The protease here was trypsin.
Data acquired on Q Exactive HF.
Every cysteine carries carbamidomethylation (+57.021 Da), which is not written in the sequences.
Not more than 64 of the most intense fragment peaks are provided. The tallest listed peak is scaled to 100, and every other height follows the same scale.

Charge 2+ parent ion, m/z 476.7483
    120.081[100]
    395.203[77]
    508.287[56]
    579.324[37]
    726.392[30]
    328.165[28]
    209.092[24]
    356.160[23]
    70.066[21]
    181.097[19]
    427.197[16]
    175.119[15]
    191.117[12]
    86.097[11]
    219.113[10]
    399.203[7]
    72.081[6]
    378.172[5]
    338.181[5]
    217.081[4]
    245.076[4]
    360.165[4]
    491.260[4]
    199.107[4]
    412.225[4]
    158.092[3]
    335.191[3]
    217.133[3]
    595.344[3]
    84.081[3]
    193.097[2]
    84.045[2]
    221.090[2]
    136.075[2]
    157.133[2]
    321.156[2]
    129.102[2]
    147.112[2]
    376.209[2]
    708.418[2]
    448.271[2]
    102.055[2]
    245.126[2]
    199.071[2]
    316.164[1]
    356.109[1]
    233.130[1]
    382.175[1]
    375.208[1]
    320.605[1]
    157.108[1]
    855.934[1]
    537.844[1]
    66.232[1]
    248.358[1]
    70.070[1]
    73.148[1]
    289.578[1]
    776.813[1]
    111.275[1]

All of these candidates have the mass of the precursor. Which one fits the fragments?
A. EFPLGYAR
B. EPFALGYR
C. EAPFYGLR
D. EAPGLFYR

B: EPFALGYR.

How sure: 0.99
Interpreted peaks: 70.066 P immonium; 84.045 E-H2O immonium; 86.097 L/I immonium; 102.055 a1; 120.081 F immonium; 136.075 Y immonium; 157.108 y1-H2O; 158.092 y1-NH3; 175.119 y1; 191.117 internal FA-CO; 193.097 internal GY-CO; 199.107 a2; 209.092 b2-H2O; 217.133 internal PF-CO; 219.113 internal FA; 221.090 internal GY; 245.126 internal PF; 316.164 internal PFA; 321.156 y2-NH3; 338.181 y2; 356.160 b3-H2O; 378.172 y3-NH3; 395.203 y3; 412.225 y7²⁺; 427.197 b4-H2O; 491.260 y4-NH3; 508.287 y4; 579.324 y5; 726.392 y6